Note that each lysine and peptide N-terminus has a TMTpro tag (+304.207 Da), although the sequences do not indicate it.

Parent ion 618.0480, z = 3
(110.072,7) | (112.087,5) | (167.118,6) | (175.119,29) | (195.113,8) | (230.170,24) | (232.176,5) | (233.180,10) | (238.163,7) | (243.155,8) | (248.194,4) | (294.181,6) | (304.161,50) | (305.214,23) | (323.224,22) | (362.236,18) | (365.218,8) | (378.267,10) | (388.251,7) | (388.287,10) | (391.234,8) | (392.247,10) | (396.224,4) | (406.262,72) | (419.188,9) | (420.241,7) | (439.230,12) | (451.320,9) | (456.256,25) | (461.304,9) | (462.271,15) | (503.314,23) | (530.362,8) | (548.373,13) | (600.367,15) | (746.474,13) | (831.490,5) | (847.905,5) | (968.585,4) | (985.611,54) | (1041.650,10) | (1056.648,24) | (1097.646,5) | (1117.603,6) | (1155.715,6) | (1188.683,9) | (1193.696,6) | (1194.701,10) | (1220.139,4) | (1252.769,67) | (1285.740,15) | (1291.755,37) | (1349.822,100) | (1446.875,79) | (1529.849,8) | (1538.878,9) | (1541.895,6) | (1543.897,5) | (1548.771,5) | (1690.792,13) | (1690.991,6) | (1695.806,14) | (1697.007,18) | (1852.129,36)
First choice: TPPPVAPKPPSR, probability 0.99
PTMs: only the fixed ones; Monoisotopic mass: 1851.1227 Da; Error: -0.3 ppm; From protein: Synaptopodin 2-like protein (SYNPO2L, Q9H987); Protein's organism: Homo sapiens; Order taken from the database: P7-K8, P9-S11
Identified fragments: 175.119 -> y1; 456.256 -> y4; 985.611 -> y6; 1056.648 -> y7; 1155.715 -> y8; 1252.769 -> y9; 1349.822 -> y10; 1446.875 -> y11; 406.262 -> b1; 503.314 -> b2; 600.367 -> b3; 439.230 -> y4-NH3; 968.585 -> y6-NH3; 378.267 -> a1; 1852.129 -> precursor; 167.118 -> internal PP-CO; 195.113 -> internal PP; 294.181 -> internal PPV; 365.218 -> internal PPVA; 391.234 -> internal PPPV; 462.271 -> internal PPPVA; 530.362 -> internal PK; 112.087 -> immonium R-NH3; 305.214 -> tag ion

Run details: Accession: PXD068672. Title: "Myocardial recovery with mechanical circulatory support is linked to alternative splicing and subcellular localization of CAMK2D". The sample is from Homo sapiens. The study looks for molecular signatures of myocardial recovery after left ventricular assist device (LVAD) support in heart failure. Paired pre- and post-LVAD left ventricular samples from responders and non-responders, plus non-failing control hearts, were profiled by TMTpro quantitative proteomics and phosphoproteomics. Recorded for this sample: material: left ventricular myocardium. Enzyme used for proteolysis: trypsin. Spectra were acquired on Q Exactive HF-X. Fragment m/z values are singly charged equivalents where a charge could be assigned, and as recorded otherwise.